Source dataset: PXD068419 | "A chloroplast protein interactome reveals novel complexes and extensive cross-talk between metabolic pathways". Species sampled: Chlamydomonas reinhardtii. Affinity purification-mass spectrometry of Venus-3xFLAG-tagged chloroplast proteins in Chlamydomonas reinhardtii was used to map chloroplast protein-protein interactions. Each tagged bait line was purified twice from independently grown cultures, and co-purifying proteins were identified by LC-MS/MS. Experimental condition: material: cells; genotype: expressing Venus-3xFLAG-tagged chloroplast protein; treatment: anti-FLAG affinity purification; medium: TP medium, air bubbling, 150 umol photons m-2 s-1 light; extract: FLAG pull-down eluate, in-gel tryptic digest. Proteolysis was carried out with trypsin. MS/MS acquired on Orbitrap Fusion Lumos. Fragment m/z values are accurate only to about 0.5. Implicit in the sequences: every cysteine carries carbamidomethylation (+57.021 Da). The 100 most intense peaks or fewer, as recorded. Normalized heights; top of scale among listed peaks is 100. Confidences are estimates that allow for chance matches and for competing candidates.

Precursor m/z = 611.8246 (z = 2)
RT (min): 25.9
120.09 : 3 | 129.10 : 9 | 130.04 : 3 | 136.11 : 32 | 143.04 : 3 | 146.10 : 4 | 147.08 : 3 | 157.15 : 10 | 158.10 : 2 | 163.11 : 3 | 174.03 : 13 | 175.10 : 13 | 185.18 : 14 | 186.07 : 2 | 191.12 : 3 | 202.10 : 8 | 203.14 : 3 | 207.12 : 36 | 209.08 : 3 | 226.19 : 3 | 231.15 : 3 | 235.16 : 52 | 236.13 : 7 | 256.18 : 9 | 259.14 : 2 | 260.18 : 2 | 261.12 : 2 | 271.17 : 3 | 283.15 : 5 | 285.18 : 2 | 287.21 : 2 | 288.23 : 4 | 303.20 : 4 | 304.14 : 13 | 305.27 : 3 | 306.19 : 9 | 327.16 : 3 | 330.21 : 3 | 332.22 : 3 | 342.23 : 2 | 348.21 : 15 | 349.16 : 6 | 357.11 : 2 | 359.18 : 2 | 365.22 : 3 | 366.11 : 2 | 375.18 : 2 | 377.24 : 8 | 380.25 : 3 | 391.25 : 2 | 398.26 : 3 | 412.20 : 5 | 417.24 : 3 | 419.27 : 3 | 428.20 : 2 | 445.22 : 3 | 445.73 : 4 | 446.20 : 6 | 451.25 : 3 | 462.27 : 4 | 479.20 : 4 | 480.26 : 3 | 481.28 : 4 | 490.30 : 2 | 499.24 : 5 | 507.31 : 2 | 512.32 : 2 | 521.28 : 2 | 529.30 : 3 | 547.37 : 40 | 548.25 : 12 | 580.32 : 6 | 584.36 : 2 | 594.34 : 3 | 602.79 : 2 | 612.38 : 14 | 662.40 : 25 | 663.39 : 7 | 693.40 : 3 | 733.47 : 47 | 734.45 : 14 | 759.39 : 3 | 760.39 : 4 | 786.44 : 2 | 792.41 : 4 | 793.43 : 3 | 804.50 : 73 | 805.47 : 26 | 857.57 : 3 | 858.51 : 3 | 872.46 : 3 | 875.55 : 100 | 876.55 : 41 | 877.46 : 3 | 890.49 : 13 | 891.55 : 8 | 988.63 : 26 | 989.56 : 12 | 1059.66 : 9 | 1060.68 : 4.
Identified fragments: 288.23 y2, 547.37 y5, 662.40 y6, 733.47 y7, 804.50 y8, 875.55 y9, 988.63 y10, 1059.66 y11, 235.16 b2, 348.21 b3, 419.27 b4, 490.30 b5, 157.15 y1-H2O, 342.23 y3-NH3, 786.44 y8-H2O, 857.57 y9-H2O, 330.21 b3-H2O, 207.12 a2, 391.25 a4, 462.27 a5, 548.25 y5 isotope, 663.39 y6 isotope, 734.45 y7 isotope, 805.47 y8 isotope, 876.55 y9 isotope, 989.56 y10 isotope, 1060.68 y11 isotope
Hits:
1) YAIAAADSTALR	very strong
Monoisotopic mass: 1221.6354 Da
Mass error: -0.6 ppm
Explained intensity: 62%
Cleavages seen: 8 of 11
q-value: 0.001
Species: Chlamydomonas reinhardtii
Measured neutral mass: 1221.635 Da
Order taken from the database: S8-A10, L11-R12